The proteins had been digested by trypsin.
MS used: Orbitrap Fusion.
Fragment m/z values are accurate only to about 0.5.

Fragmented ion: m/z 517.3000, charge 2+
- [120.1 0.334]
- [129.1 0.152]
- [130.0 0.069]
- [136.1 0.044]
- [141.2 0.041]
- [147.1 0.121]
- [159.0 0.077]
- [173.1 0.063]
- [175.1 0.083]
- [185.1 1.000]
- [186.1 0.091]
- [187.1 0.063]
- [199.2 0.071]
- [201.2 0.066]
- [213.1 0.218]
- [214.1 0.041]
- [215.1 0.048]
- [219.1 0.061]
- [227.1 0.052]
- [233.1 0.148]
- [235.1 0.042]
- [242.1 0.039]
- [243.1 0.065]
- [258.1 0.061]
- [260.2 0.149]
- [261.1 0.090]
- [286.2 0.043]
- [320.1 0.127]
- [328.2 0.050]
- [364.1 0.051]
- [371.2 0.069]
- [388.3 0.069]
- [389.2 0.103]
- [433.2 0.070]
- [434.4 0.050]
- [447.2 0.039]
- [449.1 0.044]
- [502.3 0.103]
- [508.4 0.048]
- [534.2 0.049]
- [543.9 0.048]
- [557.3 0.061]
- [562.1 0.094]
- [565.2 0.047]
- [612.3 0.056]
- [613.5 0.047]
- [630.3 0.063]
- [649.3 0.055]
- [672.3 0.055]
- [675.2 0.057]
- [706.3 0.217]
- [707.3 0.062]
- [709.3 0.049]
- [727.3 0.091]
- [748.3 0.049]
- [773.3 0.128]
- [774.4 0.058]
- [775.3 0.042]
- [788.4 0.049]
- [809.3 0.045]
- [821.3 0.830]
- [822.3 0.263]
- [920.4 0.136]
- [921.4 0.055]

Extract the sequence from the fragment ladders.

A precursor at m/z 517.3000 with charge 2+ means a neutral mass of 1032.585 Da.

y ions: C-terminus first, starting mass water plus a proton (19.018):
y1 147.1: +128.1 = K/Q
y2 260.2: +113.1 = L/I
y3 389.2: +129.0 = E
y4 502.3: +113.1 = L/I
y5 649.3: +147.0 = F
y6 706.3: +57.0 = G
y7 821.3: +115.0 = D
y8 920.4: +99.1 = V
Interval from the last y ion to the full peptide (MH+): 113.2 = L/I

b series (read from the N-terminus; start 1.007, a proton):
b2 213.1: +212.1 = a gap consistent with D + P, or L/I + V
b3 328.2: +115.1 = D

Matched peptide: LVDGFLELK. Calculated mass: 1032.586 Da. These steps cannot tell L from I or K from Q.

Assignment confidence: near certain
Ions assigned: 147.1 -> y1, 260.2 -> y2, 389.2 -> y3, 502.3 -> y4, 649.3 -> y5, 706.3 -> y6, 821.3 -> y7, 920.4 -> y8, 213.1 -> b2, 328.2 -> b3, 129.1 -> y1-H2O, 242.1 -> y2-H2O, 371.2 -> y3-H2O, 185.1 -> a2, 120.1 -> imm. F, 707.3 -> y6 isotope, 822.3 -> y7 isotope, 921.4 -> y8 isotope